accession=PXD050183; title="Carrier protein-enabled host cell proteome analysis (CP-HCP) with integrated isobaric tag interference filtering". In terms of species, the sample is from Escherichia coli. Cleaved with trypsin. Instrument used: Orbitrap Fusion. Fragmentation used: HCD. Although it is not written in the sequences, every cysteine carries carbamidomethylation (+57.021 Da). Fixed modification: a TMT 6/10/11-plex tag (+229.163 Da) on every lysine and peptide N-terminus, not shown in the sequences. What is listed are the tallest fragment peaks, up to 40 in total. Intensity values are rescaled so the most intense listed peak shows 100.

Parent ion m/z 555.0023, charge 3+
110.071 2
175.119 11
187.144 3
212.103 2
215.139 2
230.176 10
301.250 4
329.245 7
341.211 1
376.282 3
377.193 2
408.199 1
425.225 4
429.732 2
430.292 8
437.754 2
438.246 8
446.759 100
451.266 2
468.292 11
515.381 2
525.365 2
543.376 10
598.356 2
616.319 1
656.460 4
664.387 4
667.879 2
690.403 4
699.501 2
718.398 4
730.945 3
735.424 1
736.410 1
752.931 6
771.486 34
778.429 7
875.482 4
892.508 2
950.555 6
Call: VTIIDPNGRPPVR, probability 99%
Mods: only the fixed ones; Elemental formula: C71[13C]4H128N21[15N]O20; Monoisotopic mass: 1661.9780 Da; Precursor error: +4.3 ppm; Share of listed intensity explained: 81%; Bonds covered: 8 of 12; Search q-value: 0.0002; Protein match: Intermembrane phospholipid transport system binding protein MlaC (mlaC, P0ADV7); Residues: 135-147; Species: Escherichia coli; Precursor neutral mass: 1661.985 Da
Fragment matches: 175.12 y1+ | 468.29 y4+ | 341.21 y6++ | 892.51 y8+ | 446.76 y8++ | 667.88 y12++ | 329.25 b1+ | 430.29 b2+ | 543.38 b3+ | 656.46 b4+ | 771.49 b5+ | 598.36 b9++ | 451.27 y4-NH3+ | 664.39 y6-NH3+ | 778.43 y7-NH3+ | 875.48 y8-NH3+ | 438.25 y8-NH3++ | 525.37 b3-H2O+ | 515.38 a3+ | 187.14 int(TI-CO) | 212.10 int(PN) | 215.14 int(TI) | 425.23 int(PNGR)